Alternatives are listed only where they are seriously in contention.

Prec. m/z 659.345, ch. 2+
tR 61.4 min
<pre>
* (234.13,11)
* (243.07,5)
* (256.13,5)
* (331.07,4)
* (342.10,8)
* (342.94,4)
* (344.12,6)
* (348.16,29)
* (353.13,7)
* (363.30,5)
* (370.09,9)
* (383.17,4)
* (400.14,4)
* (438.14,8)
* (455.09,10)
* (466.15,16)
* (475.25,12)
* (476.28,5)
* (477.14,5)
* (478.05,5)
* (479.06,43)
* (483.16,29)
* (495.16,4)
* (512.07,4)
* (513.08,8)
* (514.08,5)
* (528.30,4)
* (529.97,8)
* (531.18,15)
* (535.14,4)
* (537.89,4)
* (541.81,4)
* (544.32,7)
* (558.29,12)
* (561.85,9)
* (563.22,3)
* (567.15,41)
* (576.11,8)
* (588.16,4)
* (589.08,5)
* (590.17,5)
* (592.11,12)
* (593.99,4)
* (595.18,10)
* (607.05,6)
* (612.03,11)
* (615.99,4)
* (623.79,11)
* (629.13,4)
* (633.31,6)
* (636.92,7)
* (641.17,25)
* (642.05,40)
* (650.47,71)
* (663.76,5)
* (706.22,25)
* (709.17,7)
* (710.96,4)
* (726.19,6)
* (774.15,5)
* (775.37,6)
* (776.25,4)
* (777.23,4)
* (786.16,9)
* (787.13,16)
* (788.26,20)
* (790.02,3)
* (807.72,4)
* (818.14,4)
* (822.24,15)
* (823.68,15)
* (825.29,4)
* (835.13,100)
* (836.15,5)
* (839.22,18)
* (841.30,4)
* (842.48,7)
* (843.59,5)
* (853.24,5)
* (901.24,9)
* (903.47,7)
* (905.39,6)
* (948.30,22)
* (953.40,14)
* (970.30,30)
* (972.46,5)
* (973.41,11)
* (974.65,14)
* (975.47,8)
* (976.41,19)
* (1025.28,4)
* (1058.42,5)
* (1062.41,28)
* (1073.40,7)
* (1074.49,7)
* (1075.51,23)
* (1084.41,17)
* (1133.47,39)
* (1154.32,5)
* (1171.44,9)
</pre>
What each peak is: 234.13 y2, 348.16 y3, 479.06 y4, 592.11 y5, 706.22 y6, 835.13 y7, 948.30 y8, 1062.41 y9, 1133.47 y10, 567.15 y10 2+, 623.79 y11 2+, 256.13 b3, 370.09 b4, 483.16 b5, 726.19 b7, 839.22 b8, 970.30 b9, 1084.41 b10, 1171.44 b11, 331.07 y3-NH3, 558.29 y10-H2O 2+, 353.13 b4-NH3, 466.15 b5-NH3, 595.18 b6-NH3, 709.17 b7-NH3, 822.24 b8-NH3, 953.40 b9-NH3, 342.10 a4, 455.09 a5, 650.47 precursor-H2O 2+, 836.15 y7 isotope
Best candidate: AIANIENLMNSK
Reliability: 0.99
Other contenders: -
Elemental formula: C55H96N16O19S
Matched intensity: 56%
Backbone bonds with an ion: 11 of 11
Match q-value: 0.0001
Stretches of unproven order: none

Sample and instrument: Cleavage enzyme: trypsin. Data were collected with CID fragmentation on Orbitrap Fusion Lumos. Expect fragment mass errors of up to 0.5 m/z.